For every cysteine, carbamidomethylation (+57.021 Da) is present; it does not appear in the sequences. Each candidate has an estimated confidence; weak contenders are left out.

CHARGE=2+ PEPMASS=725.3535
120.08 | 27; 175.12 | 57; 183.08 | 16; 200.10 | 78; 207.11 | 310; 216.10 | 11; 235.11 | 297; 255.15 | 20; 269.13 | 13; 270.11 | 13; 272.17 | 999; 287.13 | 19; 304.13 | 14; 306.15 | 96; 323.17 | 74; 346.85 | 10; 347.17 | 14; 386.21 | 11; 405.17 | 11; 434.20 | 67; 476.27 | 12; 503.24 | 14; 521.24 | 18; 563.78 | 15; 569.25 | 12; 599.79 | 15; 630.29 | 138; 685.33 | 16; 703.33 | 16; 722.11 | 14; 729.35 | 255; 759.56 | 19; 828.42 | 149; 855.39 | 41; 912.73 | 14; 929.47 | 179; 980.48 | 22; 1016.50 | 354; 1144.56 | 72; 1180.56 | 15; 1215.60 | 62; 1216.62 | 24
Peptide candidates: {"SFAQSTVVQDDPR": "99%"}
Mods: none
Elemental formula: C61H96N18O23
Explained intensity: 90%
Backbone bonds with an ion: 9 of 12
Neutral mass: 1448.692 Da
Residues the ladder does not order: S1-F2, Q9-D11
Labelled peaks: imm(F) = 120.08, y1 = 175.12, int AQ = 200.10, a2 = 207.11, int QS = 216.10, b2 = 235.11, y2-NH3 = 255.15, int AQS-H2O = 269.13, y2 = 272.17, int AQS = 287.13, b3 = 306.15, int FAQ = 347.17, b4 = 434.20, b5 = 521.24, y10-H2O++ = 563.78, y11-NH3++ = 599.79, y5 = 630.29, y6 = 729.35, y7 = 828.42, y8 = 929.47, y9 = 1016.50, y10 = 1144.56, y11 = 1215.60

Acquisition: The sample material stems from Homo sapiens. Acquired with HCD fragmentation.